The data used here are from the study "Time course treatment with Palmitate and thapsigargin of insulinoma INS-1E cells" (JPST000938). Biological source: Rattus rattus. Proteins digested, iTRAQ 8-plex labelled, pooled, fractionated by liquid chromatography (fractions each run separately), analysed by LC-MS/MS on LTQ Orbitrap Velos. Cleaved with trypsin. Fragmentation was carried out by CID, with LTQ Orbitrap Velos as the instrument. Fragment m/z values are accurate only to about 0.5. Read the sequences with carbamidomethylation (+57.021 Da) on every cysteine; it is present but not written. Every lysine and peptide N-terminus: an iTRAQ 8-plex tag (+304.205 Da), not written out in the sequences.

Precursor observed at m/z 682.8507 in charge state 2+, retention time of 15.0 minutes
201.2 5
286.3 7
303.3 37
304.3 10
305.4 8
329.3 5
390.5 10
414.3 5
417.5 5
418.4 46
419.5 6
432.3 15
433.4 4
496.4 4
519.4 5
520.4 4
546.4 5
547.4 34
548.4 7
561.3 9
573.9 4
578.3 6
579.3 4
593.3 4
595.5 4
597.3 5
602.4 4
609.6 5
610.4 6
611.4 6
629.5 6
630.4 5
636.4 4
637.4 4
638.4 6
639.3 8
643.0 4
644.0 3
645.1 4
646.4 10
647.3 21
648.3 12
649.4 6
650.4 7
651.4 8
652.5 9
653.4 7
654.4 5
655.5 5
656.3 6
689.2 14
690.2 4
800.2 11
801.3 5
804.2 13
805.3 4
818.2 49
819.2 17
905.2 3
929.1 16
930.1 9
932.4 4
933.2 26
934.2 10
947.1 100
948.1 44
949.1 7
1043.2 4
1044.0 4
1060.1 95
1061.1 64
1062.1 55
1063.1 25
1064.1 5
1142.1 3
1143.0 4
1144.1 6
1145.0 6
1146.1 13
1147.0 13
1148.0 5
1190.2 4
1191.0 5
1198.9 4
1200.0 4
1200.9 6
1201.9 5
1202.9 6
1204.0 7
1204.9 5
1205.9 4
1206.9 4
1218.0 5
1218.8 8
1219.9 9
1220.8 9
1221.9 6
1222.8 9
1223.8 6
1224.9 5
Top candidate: IEEQEEQR
Conf.: 99%
Runners-up: none in contention
Elemental formula: C49[13C]7H93N16[15N]O22; Precursor mass error: -1.3 ppm; Explained intensity: 39%; Bonds covered: 6 of 7
Labelled peaks:
mz,ion
303.3,y2
418.4,b1
419.5,b1 M+1
432.3,y3
433.4,y3 M+1
547.4,b2
548.4,b2 M+1
561.3,y4
689.2,y5
690.2,y5 M+1
800.2,y6-H2O
804.2,b4
805.3,b4 M+1
818.2,y6
819.2,y6 M+1
933.2,b5
934.2,b5 M+1
947.1,y7
948.1,y7 M+1